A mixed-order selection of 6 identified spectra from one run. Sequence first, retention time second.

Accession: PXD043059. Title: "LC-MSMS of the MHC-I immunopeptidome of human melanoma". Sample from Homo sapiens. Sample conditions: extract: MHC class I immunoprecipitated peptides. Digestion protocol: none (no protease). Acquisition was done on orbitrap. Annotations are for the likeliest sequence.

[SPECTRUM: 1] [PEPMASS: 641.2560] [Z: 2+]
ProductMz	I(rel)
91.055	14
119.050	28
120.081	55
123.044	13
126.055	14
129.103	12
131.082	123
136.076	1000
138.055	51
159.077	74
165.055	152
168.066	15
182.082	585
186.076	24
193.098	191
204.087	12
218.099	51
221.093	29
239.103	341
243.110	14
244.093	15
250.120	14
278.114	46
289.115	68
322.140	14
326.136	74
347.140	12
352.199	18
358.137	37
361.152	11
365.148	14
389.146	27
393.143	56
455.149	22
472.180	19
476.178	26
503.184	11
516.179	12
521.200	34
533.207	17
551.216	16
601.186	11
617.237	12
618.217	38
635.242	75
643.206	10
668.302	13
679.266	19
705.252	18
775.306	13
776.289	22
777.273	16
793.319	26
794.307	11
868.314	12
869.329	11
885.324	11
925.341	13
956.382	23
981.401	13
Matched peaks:
136.076 → immonium Y
182.082 → y1+
239.103 → y2+
131.082 → a2+
159.077 → b2+
326.136 → y3+
393.143 → internal YGGD
278.114 → internal NY
358.137 → internal DQN
521.200 → internal DQNY
221.093 → y2-H2O+
793.319 → b8+
956.382 → b9+
776.289 → b8-NH3+
679.266 → b7+
533.207 → b6-H2O+
551.216 → b6+
244.093 → internal DQ
250.120 → internal NY-CO
322.140 → b3+
365.148 → internal NYS
243.110 → internal QN
775.306 → b8-H2O+
361.152 → b4-H2O+
Interpretation: SAYGGDQNYSGY [high]
Eluted at 48.8 min

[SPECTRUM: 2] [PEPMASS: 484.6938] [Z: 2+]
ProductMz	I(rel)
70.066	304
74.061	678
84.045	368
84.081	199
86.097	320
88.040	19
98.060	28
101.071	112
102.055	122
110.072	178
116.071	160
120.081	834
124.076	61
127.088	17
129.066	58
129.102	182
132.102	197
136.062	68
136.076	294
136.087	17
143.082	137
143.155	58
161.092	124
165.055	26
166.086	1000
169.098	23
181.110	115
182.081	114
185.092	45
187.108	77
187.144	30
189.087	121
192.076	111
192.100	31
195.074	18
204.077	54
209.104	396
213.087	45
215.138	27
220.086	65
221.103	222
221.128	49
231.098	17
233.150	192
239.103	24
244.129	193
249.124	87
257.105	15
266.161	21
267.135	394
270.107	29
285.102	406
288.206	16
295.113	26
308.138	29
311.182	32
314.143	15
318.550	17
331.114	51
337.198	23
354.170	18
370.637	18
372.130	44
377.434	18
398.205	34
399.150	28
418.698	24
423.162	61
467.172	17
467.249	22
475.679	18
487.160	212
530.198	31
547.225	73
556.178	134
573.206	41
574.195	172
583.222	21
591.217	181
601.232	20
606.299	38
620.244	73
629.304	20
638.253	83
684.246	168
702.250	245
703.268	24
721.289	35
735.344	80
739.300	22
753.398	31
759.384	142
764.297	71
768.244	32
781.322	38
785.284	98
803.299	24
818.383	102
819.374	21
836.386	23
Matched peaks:
166.086 → y1+
120.081 → immonium F
74.061 → immonium T
285.102 → b2+
267.135 → y2+
84.045 → immonium Q-NH3
702.250 → b6+
221.103 → b2-CH4SO+
487.160 → b4+
110.072 → immonium H
574.195 → b5+
684.246 → b6-H2O+
556.178 → b5-H2O+
101.071 → immonium Q
785.284 → b7-H2O+
249.124 → y2-H2O+
638.253 → b6-CH4SO+
423.162 → b4-CH4SO+
372.130 → b3+
308.138 → b3-CH4SO+
803.299 → b7+
739.300 → b7-CH4SO+
88.040 → immonium D
257.105 → a2+
Interpretation: M(+15.99)HSDSQTF [high]
Probable second peptide in the scan: AHKGPDETL (2+), giving y1+ 132.102, b2+ 209.104, y2+ 233.150, b3+ 337.198, b6+ 606.299, b7+ 735.344, y7+ 759.384, b8+ 836.386
Eluted at 26.1 min

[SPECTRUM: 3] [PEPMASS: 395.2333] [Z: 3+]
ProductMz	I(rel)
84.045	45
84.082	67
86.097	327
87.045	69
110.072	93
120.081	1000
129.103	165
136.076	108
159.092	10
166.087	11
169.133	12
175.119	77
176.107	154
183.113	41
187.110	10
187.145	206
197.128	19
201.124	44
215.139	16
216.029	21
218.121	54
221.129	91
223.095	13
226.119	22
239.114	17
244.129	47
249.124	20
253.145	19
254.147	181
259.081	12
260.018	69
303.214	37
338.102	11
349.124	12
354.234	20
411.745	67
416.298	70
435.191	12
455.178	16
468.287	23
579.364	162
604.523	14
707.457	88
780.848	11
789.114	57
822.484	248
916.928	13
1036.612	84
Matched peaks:
120.081 → immonium F
86.097 → immonium L/I
822.484 → y6+
187.145 → internal TI-CO
579.364 → y4+
136.076 → immonium Y
221.129 → a2+
707.457 → y5+
1036.612 → y8+
175.119 → y1+
416.298 → y3+
411.745 → y6++
84.082 → immonium K-NH3
244.129 → internal DK
303.214 → y2+
468.287 → y7++
354.234 → y5++
249.124 → b2+
197.128 → internal TI-H2O
215.139 → internal TI
Interpretation: FTIDKYLKR [high]
Eluted at 56.5 min

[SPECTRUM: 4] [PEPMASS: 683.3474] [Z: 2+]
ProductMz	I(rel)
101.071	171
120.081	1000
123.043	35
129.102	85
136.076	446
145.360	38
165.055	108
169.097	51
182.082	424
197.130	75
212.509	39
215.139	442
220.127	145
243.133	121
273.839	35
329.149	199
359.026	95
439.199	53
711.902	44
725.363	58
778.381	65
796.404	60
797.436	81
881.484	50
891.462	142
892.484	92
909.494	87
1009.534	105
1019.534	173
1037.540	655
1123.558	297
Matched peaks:
120.081 → immonium F
1037.540 → b8+
136.076 → immonium Y
215.139 → a2+
182.082 → y1+
1123.558 → y8+
329.149 → y2+
1019.534 → b8-H2O+
101.071 → immonium Q
891.462 → b7-H2O+
243.133 → b2+
909.494 → b7+
797.436 → y6+
778.381 → b6-H2O+
796.404 → b6+
725.363 → b5+
439.199 → y3-H2O+
881.484 → a7+
Interpretation: ELYYRAIQFY [high]
Eluted at 85.5 min

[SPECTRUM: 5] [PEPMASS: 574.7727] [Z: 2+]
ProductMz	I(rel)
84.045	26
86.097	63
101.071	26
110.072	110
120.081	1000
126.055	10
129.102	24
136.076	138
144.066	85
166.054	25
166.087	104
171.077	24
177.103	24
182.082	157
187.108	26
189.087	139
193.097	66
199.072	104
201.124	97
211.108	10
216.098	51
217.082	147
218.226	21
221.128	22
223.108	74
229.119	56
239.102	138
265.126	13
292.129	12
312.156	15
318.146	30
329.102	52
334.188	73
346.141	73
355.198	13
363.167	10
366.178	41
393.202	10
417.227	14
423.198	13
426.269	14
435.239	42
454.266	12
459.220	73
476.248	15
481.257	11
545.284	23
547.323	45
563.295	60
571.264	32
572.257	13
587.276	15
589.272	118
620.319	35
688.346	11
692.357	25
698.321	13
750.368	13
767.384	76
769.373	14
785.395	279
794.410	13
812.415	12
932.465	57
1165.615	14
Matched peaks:
120.081 → immonium F
785.395 → y7+
217.082 → b2+
189.087 → a2+
589.272 → y5+
110.072 → immonium H
166.087 → y1+
199.072 → b2-H2O+
767.384 → y7-H2O+
223.108 → y2+
334.188 → internal PVH
346.141 → b3-H2O+
563.295 → internal PVHTQ
932.465 → y8+
435.239 → internal PVHT
620.319 → internal PVHTQG
571.264 → y5-H2O+
101.071 → immonium Q
84.045 → immonium Q-NH3
688.346 → y6+
481.257 → internal FPVH
393.202 → y7++
Interpretation: DTFPVHTQGF [high]
Eluted at 70.5 min

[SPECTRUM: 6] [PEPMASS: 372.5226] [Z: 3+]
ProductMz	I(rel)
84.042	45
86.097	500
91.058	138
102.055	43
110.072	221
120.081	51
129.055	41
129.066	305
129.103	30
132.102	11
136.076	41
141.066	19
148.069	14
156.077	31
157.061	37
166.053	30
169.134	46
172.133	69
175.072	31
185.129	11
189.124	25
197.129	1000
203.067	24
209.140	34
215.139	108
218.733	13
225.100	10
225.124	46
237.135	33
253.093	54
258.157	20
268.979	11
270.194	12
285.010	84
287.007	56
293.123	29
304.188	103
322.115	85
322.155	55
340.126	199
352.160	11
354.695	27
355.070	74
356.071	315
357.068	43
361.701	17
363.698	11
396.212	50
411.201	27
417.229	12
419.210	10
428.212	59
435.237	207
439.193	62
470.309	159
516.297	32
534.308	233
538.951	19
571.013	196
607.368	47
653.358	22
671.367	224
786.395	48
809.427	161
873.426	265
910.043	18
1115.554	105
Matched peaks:
86.097 → immonium L/I
873.426 → y7+
534.308 → y4+
671.367 → y5+
110.072 → immonium H
435.237 → y3+
340.126 → internal SDH
809.427 → y7-CH4SO+
470.309 → y4-CH4SO+
215.139 → a2+
1115.554 → parent+
322.115 → internal SDH-H2O
439.193 → internal SDHV
428.212 → y7-H2O++
322.155 → y2+
786.395 → y6+
607.368 → y5-CH4SO+
225.124 → b2-H2O+
102.055 → a1+
516.297 → y4-H2O+
166.053 → y1+
258.157 → y2-CH4SO+
417.229 → y3-H2O+
352.160 → internal DHV
Interpretation: EISDHVLRM(+15.99) [high]
Eluted at 41.6 min